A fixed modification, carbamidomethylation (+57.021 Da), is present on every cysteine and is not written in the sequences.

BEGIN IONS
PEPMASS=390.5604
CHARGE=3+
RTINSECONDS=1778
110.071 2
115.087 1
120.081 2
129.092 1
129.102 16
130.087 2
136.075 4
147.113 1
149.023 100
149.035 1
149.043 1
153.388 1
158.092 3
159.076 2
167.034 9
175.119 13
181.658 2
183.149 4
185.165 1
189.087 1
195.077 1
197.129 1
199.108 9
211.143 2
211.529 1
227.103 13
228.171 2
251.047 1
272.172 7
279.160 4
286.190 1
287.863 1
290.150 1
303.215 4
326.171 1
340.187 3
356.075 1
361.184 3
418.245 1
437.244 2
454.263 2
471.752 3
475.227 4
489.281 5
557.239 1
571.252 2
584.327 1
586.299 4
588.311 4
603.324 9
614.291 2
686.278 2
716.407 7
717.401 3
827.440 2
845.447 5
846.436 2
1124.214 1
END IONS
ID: KVPEINADRK
Estimated probability: 0.99
Next best: none close
Modifications: none
Chemical formula: C50H88N16O16
Theoretical neutral mass: 1168.6564 Da
Intensity explained: 23%
Taxon: Mycobacterium tuberculosis
Precursor neutral mass: 1168.659 Da
Order not shown by the fragments: K1-V2
Peak identities: y1 +K 147.113, y2 +R 303.215, y3 +D 418.245, y4 +A 489.281, y5 +N 603.324, y6 +I 716.407, y7 +E 845.447, y8(2+) +P 471.752, b2 +KV 228.171, b4 +PE 454.263, y1-H2O 129.102, y1-NH3 130.087, y2-NH3 286.190, y5-NH3 586.299, y7-H2O 827.440, b2-NH3 211.143, b4-NH3 437.244

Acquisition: Organism of origin: Mycobacterium tuberculosis H37Rv. Digestion enzyme: trypsin. MS used: Orbitrap Eclipse.